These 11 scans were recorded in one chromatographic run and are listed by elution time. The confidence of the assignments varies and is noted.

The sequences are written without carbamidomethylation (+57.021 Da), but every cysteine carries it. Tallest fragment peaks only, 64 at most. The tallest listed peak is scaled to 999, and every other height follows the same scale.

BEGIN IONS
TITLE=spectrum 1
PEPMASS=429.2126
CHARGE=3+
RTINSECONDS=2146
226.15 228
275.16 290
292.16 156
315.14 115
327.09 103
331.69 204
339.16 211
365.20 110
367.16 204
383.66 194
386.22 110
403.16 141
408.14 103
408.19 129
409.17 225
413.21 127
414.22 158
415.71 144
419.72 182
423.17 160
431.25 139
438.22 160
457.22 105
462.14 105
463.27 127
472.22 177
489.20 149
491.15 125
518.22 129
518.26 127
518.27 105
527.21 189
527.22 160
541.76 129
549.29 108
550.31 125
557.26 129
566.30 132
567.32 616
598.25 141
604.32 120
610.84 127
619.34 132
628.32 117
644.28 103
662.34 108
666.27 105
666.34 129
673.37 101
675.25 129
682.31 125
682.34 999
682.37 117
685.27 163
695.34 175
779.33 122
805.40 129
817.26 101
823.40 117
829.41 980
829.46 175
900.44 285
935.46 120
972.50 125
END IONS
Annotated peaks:
  682.34 y5
  829.41 y6 +F
  900.44 y7 +A
  315.14 b2 +WQ
  457.22 b4 +AA
  275.16 y4-H2O++
  541.76 y9-NH3++
Candidate: WQAAFDEYKK 99%
PTMs: none
Monoisotopic mass: 1284.6139 Da
Bond coverage: 4 of 9
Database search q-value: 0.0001

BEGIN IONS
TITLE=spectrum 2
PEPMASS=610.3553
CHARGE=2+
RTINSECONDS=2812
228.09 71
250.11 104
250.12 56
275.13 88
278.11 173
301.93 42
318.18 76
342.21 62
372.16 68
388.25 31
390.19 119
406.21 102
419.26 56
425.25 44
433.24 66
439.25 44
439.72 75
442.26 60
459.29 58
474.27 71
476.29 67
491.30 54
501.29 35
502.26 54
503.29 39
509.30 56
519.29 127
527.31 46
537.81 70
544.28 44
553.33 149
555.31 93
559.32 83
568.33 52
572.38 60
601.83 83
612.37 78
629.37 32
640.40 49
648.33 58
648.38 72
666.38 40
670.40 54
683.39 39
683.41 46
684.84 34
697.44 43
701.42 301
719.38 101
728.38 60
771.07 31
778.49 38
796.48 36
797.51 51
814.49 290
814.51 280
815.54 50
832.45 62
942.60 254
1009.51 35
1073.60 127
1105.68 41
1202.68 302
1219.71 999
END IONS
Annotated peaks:
  388.25 y3 +QIK
  459.29 y4 +A
  572.38 y5 +I
  701.42 y6 +E
  814.51 y7 +I
  942.60 y8 +K
  553.33 y9++ +Y
  278.11 b2 +NY
  406.21 b3 +K
  519.29 b4 +I
  648.33 b5 +E
  832.45 b7 +IA
  1073.60 b9 +QI
  442.26 y4-NH3
  683.41 y6-H2O
  342.21 y6-H2O++
  501.29 b4-H2O
  502.26 b4-NH3
  250.12 a2
  491.30 a4
  1219.71 p
Candidate: NYKIEIAQIK 99%
PTMs: none
Monoisotopic mass: 1218.6972 Da
Bond coverage: 8 of 9
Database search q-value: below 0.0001

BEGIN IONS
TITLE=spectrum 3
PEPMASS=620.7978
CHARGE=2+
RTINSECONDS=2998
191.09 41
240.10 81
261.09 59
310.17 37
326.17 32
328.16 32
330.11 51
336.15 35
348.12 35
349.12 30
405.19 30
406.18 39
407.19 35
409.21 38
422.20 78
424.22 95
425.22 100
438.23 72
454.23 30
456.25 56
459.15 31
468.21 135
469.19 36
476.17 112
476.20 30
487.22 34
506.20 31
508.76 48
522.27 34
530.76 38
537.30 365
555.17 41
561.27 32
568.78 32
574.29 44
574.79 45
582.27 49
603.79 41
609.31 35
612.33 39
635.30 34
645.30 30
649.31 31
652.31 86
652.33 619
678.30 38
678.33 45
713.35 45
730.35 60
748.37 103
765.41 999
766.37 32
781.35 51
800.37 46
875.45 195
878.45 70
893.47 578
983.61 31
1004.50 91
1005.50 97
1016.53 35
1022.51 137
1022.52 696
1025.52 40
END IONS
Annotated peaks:
  310.17 y2 +YK
  424.22 y3 +N
  537.30 y4 +L
  652.33 y5 +D
  765.41 y6 +L
  893.47 y7 +Q
  1022.52 y8 +E
  348.12 b3 +SME
  476.17 b4 +Q
  407.19 y3-NH3
  635.30 y5-NH3
  875.45 y7-H2O
  438.23 y7-H2O++
  1004.50 y8-H2O
  1005.50 y8-NH3
  330.11 b3-H2O
  459.15 b4-NH3
  261.09 internal ME
Candidate: SMEQLDLNYK 99%
PTMs: none
Monoisotopic mass: 1239.5805 Da
Bond coverage: 7 of 9
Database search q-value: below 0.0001

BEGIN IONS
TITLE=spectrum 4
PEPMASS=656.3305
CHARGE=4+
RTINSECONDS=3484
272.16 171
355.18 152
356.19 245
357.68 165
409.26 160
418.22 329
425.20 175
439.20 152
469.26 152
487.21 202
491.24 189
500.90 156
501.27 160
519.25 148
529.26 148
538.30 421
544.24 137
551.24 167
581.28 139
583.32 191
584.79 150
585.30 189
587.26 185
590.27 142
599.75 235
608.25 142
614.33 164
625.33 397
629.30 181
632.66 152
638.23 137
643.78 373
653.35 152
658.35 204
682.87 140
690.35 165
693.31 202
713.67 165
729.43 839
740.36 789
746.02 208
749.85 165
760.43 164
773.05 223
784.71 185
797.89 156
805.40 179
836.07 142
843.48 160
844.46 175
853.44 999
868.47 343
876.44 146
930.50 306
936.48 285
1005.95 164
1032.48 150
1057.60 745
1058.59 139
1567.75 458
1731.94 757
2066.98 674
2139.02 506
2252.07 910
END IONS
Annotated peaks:
  538.30 y4
  625.33 y5 +S
  740.36 y6 +D
  853.44 y7 +L
  583.32 y10++ +QAL
  2066.98 y19
  2252.07 y21 +NA
  272.16 b3 +ASI
  529.26 b16+++
  418.22 y7-H2O++
  1567.75 b16-H2O
  876.44 b18-H2O++
Candidate: ASIVNAGDGAHEHPTQALLDSYSIR 90%
PTMs: none
Monoisotopic mass: 2621.2834 Da
Bond coverage: 9 of 24
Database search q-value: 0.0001

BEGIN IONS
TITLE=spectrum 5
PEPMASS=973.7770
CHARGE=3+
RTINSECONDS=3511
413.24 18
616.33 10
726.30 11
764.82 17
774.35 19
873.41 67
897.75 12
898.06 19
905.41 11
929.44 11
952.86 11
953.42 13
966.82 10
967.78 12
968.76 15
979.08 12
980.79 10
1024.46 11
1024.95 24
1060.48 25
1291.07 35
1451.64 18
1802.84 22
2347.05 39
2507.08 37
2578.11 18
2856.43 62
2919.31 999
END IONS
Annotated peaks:
  873.41 y15++
  1802.84 y16 +G
  1024.46 y19++ +GMG
  2347.05 y22 +NNA
  2507.08 y23 +C
  2578.11 y24 +A
  413.24 b4
  967.78 p-H2O+++
  2919.31 p
Candidate: LDIACNNAGMGGPAKPTGEYEPEAWDR 60%; something else 40%

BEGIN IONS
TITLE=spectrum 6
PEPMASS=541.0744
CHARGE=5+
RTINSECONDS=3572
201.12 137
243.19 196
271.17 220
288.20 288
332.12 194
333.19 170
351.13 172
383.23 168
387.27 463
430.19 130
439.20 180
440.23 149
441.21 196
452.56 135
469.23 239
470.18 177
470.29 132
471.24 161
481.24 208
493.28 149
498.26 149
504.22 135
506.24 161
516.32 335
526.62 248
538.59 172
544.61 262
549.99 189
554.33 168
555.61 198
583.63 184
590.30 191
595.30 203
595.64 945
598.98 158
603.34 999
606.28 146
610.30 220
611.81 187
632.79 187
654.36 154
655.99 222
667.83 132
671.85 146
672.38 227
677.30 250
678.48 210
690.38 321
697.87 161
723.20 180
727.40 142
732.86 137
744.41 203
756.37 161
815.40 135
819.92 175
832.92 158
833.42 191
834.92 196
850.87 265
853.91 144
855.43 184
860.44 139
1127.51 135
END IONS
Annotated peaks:
  288.20 y2 +LR
  387.27 y3 +V
  516.32 y4 +E
  603.34 y5 +S
  690.38 y6 +S
  271.17 b5++
  832.92 b15++
  555.61 b15+++
  672.38 y6-H2O
  430.19 internal DDAK
  833.42 b15++ isotope
Candidate: IKEGIDDAKHNLQDSFEASSEVLR 90%
PTMs: none
Monoisotopic mass: 2700.3355 Da
Bond coverage: 7 of 23
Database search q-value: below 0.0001

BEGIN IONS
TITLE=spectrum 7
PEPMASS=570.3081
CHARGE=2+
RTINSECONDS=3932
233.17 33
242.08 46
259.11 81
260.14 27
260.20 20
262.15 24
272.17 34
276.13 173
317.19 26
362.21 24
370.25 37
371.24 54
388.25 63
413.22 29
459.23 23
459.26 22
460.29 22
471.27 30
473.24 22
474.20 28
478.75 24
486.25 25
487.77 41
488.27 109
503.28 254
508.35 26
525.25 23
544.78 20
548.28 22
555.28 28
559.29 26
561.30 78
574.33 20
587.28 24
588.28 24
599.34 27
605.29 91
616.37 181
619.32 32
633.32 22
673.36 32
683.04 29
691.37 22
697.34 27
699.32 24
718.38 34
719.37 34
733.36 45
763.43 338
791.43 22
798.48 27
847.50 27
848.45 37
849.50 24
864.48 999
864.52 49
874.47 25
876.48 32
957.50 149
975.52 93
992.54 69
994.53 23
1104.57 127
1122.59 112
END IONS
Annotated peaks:
  260.20 y2 +LK
  388.25 y3 +Q
  503.28 y4 +D
  616.37 y5 +I
  763.43 y6 +F
  864.48 y7 +T
  992.54 y8 +Q
  276.13 b2 +FQ
  371.24 y3-NH3
  486.25 y4-NH3
  599.34 y5-NH3
  975.52 y8-NH3
  487.77 y8-H2O++
  488.27 y8-NH3++
  259.11 b2-NH3
  619.32 b5-H2O
  561.30 p-H2O++
  362.21 internal TFI
Candidate: FQTFIDQLK 99%
PTMs: none
Monoisotopic mass: 1138.6023 Da
Bond coverage: 7 of 8
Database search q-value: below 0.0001

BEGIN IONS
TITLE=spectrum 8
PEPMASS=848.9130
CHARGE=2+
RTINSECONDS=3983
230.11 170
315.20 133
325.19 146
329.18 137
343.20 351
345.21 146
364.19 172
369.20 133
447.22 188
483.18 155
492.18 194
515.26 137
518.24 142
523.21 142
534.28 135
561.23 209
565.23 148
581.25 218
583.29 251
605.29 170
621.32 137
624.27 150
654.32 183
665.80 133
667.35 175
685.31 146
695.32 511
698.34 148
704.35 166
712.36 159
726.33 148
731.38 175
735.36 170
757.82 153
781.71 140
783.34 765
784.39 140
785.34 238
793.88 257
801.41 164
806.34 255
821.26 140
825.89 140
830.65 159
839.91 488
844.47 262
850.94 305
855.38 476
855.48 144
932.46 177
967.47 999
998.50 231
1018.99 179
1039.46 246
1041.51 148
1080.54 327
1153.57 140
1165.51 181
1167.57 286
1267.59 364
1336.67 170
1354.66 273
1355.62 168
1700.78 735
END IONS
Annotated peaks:
  783.34 y6
  967.47 y8 +LA
  1153.57 y10 +SV
  1267.59 y11 +N
  1354.66 y12 +S
  230.11 b3 +SAA
  343.20 b4 +I
  325.19 b4-H2O
  712.36 b8-H2O
  1041.51 b12-NH3
  315.20 a4
  839.91 p-H2O++
  329.18 internal LASG
Candidate: SAAISNSVLASGDWYR 90%
PTMs: none
Monoisotopic mass: 1695.8216 Da
Bond coverage: 6 of 15
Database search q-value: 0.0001

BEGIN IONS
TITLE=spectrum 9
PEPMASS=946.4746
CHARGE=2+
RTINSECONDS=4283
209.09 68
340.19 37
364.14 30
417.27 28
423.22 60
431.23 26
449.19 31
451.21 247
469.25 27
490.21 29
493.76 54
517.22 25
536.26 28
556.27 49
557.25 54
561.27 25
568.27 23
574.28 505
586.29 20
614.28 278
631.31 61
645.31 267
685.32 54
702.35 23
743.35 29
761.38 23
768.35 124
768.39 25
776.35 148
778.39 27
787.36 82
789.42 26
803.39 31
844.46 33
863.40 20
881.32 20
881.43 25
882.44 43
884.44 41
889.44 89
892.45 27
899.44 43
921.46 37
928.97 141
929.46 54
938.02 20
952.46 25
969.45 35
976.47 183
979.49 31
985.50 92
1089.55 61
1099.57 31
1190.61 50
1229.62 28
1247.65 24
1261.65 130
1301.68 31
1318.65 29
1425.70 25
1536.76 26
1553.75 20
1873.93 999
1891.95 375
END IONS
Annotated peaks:
  574.28 y5
  645.31 y6 +A
  776.35 y7 +M
  889.44 y8 +I
  976.47 y9 +S
  1089.55 y10 +I
  1190.61 y11 +T
  1261.65 y12 +A
  1553.75 y14 +EY
  882.44 y16++ +PL
  631.31 b5
  702.35 b6 +A
  803.39 b7 +T
  1247.65 b11
  1318.65 b12 +A
  556.27 y5-H2O
  557.25 y5-NH3
  768.39 y14-H2O++
  209.09 b2-NH3
  451.21 b4-NH3
  614.28 b5-NH3
  685.32 b6-NH3
  899.44 b8-NH3
  985.50 b9-H2O
  1099.57 b10-NH3
  1229.62 b11-H2O
  1891.95 p
Candidate: QPLEYATISIMAPNDTK 99%
PTMs: none
Monoisotopic mass: 1890.9397 Da
Bond coverage: 10 of 16
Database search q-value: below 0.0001

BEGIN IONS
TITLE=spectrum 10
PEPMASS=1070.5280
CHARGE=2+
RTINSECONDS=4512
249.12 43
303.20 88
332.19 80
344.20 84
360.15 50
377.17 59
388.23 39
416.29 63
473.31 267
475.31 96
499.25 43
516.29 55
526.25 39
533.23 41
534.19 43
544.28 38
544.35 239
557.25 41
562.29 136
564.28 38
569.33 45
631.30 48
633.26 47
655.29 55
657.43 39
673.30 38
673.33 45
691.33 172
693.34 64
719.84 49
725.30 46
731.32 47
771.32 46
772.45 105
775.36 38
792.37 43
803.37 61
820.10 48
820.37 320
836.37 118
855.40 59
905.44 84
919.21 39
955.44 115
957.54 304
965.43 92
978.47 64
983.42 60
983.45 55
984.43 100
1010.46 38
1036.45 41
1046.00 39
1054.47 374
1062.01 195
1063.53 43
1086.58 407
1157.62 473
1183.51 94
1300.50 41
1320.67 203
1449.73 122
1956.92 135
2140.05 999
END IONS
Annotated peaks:
  303.20 y3 +VGK
  416.29 y4 +L
  473.31 y5 +G
  544.35 y6 +A
  657.43 y7 +L
  772.45 y8 +D
  957.54 y10 +NA
  1086.58 y11 +E
  1157.62 y12 +A
  1320.67 y13 +Y
  1449.73 y14 +E
  978.47 y18++
  332.19 b3 +ALF
  562.29 b5 +TE
  691.33 b6 +E
  820.37 b7 +E
  983.45 b8 +Y
  1054.47 b9 +A
  1183.51 b10 +E
  544.28 b5-H2O
  673.33 b6-H2O
  965.43 b8-H2O
  1036.45 b9-H2O
  955.44 a8
  1062.01 p-NH3++
  2140.05 p
Candidate: ALFTEEEYAENADLAGLVGK 99%
PTMs: none
Monoisotopic mass: 2139.0372 Da
Bond coverage: 14 of 19
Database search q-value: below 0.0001

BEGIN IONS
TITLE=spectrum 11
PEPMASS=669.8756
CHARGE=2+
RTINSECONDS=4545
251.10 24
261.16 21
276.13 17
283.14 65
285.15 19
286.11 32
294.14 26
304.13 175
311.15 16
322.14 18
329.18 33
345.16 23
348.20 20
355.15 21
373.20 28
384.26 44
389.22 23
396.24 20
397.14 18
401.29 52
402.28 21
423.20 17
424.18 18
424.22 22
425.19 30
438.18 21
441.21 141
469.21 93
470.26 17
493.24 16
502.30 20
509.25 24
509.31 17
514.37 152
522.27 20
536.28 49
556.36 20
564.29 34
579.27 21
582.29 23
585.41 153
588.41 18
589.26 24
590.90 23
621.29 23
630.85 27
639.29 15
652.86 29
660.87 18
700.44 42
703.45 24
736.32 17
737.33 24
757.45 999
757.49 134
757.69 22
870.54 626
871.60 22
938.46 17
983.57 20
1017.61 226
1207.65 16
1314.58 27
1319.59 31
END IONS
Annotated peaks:
  401.29 y3 +IIR
  514.37 y4 +I
  585.41 y5 +A
  700.44 y6 +D
  757.45 y7 +G
  870.54 y8 +L
  1017.61 y9 +F
  509.31 y9++
  322.14 b3 +ASY
  469.21 b4 +F
  582.29 b5 +L
  938.46 b9
  384.26 y3-NH3
  304.13 b3-H2O
  564.29 b5-H2O
  621.29 b6-H2O
  736.32 b7-H2O
  294.14 a3
  441.21 a4
  660.87 p-H2O++
  251.10 internal SY
  261.16 internal FL
  424.22 internal YFL
Candidate: ASYFLGDAIIIR 99%
PTMs: none
Monoisotopic mass: 1337.7343 Da
Bond coverage: 7 of 11
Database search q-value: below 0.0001

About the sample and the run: Sample species: Flavobacterium johnsoniae. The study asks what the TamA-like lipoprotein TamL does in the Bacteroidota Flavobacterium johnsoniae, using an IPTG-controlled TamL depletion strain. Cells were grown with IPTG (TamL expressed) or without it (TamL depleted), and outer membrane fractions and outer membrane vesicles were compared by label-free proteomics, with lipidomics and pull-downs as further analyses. Digest: trypsin. MS/MS acquired on timsTOF Pro.